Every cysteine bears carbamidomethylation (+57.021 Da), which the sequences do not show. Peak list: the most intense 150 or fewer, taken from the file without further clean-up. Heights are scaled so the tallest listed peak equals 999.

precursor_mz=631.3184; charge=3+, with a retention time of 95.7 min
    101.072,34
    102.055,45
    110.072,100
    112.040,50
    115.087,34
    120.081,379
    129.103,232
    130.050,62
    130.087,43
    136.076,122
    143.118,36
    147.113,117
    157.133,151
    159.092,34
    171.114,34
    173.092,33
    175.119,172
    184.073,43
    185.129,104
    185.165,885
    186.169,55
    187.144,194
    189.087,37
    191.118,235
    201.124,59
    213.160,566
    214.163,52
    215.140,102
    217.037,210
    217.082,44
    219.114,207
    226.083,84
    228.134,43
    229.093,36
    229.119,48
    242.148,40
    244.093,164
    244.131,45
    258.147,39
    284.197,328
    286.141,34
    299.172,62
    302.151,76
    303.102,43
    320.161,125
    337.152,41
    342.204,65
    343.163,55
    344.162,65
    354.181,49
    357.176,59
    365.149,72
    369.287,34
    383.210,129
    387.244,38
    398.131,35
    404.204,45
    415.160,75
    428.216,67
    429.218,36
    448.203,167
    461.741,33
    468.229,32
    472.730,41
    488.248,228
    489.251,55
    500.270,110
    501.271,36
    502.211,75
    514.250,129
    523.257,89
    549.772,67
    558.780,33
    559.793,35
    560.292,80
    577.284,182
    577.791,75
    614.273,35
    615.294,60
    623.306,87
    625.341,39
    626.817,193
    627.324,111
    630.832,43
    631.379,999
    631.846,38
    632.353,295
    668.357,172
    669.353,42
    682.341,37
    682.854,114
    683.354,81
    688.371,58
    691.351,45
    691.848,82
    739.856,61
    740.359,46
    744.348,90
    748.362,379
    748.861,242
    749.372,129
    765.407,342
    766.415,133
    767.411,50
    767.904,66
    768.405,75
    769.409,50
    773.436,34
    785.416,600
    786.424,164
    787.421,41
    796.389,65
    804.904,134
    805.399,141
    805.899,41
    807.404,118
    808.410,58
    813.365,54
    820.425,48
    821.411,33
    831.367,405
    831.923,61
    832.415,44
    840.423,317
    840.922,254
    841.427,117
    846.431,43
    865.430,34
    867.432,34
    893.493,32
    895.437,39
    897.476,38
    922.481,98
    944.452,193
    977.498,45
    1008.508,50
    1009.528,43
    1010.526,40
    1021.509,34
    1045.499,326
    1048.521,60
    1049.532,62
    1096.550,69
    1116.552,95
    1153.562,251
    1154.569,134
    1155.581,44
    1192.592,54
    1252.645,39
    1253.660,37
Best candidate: (+42.01)-SNNGLDIQDKPPAPPMR - probable
Theoretical neutral mass: 1890.9258 Da
Precursor error: +4.0 ppm
Backbone bonds with an ion: 10 of 16
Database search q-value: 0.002
Species: Homo sapiens
Observed mass: 1890.933 Da
Order taken from the database: I7-K10, P12-A13, P14-M16
Fragment assignments: 101.07 -> Q immonium | 102.06 -> a1 | 130.05 -> b1 | 175.12 -> y1 | 226.08 -> b2-H2O | 244.09 -> b2 | 383.21 -> y7 2+ | 398.13 -> b4-NH3 | 415.16 -> b4 | 500.27 -> y4 | 501.27 -> y4 isotope | 559.79 -> y10-H2O 2+ | 625.34 -> y11 2+ | 668.36 -> y6 | 682.85 -> y12 2+ | 683.35 -> y12 2+ isotope | 765.41 -> y7 | 766.42 -> y7 isotope | 767.90 -> y14 2+ | 768.41 -> y14 2+ isotope
Probably mixed in: VIAINEVGSSHPSLPSER (3+), giving 213.16 -> b2 | 284.20 -> b3 | 488.25 -> y4 | 785.42 -> y7 | 922.48 -> y8 | 1153.56 -> y11

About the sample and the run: In terms of species, the sample is from Homo sapiens. Sample conditions: material: brain tissue; clinical group: idiopathic Parkinson's disease. Proteins were digested with trypsin. MS instrument: Q Exactive HF | fragmentation: HCD.